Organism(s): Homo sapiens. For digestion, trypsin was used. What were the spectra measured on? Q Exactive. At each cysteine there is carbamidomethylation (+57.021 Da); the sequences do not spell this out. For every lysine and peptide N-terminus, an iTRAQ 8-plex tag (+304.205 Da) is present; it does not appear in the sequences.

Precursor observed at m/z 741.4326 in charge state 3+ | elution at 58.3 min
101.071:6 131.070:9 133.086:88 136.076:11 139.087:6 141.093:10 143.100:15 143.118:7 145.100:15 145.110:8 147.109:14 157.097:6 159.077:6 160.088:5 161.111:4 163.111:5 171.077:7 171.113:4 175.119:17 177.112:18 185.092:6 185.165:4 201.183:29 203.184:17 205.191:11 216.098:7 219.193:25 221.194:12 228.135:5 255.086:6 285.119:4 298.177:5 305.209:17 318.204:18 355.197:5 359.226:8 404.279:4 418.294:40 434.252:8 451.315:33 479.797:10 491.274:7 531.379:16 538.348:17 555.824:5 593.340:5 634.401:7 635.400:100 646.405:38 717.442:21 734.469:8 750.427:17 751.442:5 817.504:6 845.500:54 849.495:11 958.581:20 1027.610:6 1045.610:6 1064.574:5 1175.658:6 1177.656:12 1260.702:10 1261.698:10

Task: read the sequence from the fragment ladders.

With a charge of 3+, the precursor at m/z 741.4326 amounts to 2221.276 Da as a neutral molecule.

y fragments, read from the C-terminus, starting with one water and one proton (19.018):
y1 451.315: +432.297 = K(+304.21)
y2 538.348: +87.033 = S
y3 635.400: +97.052 = P
y4 750.427: +115.027 = D
y5 849.495: +99.068 = V
Last y ion to whole peptide (MH+): 1372.79 = unidentified residues

Series: b; read from: N-terminus; start: a proton (1.007):
b1 418.294: +417.287 = L/I with the terminal +304.21
b2 531.379: +113.085 = L/I
b3 646.405: +115.026 = D
b4 717.442: +71.037 = A
b5 845.500: +128.058 = Q
b6 958.581: +113.081 = L/I
b7 1045.610: +87.029 = S
b? 1260.702: +215.092 = maybe N + T, or Q + S; order not shown

Across the two ladders, b 1260.702 to the complement of y 849.495: 113.09 = L/I

Combined: LLDAQLS[gap 215.092]LVDPSK. These steps give only the mass of each gap. Mass does not tell L from I, so L stands for either.

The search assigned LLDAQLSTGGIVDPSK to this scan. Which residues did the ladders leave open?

The gap of 215.092 is TGG, calculated 215.091.
The peptide's calculated mass is 2221.278 Da.

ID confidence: near certain, 99%
Fragment ions: 451.315 is y1, 538.348 is y2, 635.400 is y3, 318.204 is y3²⁺, 750.427 is y4, 849.495 is y5, 418.294 is b1, 531.379 is b2, 646.405 is b3, 717.442 is b4, 845.500 is b5, 958.581 is b6, 1045.610 is b7, 1260.702 is b10, 1027.610 is b7-H2O, 817.504 is a5, 143.118 is GI-CO internal, 157.097 is PS-CO internal, 159.077 is TG internal, 171.113 is GI internal, 185.092 is PS internal, 216.098 is TGG internal, 228.135 is GGI internal, 101.071 is imm Q, 305.209 is intact tag, 1261.698 is b10 13C